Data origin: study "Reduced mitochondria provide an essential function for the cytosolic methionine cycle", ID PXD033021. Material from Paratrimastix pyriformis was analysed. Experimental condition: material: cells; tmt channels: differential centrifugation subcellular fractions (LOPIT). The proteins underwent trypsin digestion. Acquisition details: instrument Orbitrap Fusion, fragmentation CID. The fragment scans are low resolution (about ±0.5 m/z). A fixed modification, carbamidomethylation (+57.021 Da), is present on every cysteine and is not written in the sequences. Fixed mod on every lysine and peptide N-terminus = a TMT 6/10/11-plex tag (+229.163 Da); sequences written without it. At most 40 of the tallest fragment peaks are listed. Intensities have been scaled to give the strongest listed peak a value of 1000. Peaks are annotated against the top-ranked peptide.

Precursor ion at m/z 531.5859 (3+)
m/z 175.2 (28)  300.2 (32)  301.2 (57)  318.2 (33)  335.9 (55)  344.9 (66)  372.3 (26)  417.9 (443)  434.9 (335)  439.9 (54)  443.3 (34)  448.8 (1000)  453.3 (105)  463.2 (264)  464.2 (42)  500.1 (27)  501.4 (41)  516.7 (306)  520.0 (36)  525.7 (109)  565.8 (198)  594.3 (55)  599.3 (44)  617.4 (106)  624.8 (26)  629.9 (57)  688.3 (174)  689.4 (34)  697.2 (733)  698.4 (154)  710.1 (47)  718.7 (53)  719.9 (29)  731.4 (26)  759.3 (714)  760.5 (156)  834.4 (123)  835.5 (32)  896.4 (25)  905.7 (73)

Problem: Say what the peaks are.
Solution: 175.2: y1 +R; 463.2: y4 +GAC; 697.2: y6 +YA; 834.4: y7 +H; 417.9: y7(2+); 453.3: y8(2+) +A; 624.8: y12(2+); 617.4: b4; 688.3: b5 +A; 759.3: b6 +A; 896.4: b7 +H; 448.8: b7(2+); 565.8: b9(2+) +YA; 594.3: b10(2+) +G; 629.9: b11(2+) +A; 710.1: b12(2+) +C; 318.2: y2-NH3; 599.3: b4-H2O; 525.7: precursor-H2O(3+); 464.2: y4 iso1; 689.4: b5 iso1; 760.5: b6 iso1; 835.5: y7 iso1

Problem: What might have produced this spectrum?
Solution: DGNTAAHYAGACR (confident, 99%)

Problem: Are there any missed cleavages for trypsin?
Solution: The peptide contains none.

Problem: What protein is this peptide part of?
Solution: Nucleolar protein 10 (PAPYR_9278, A0ABQ8UDI8), residues 1159 to 1171 (shared; other genes: 1).

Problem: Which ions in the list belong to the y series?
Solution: y1, y4, y6, y7, y8 and y12.

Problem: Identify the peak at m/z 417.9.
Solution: The ion observed at m/z 417.9 is y7(2+). It represents the last 7 residues (HYAGACR), charge 2+.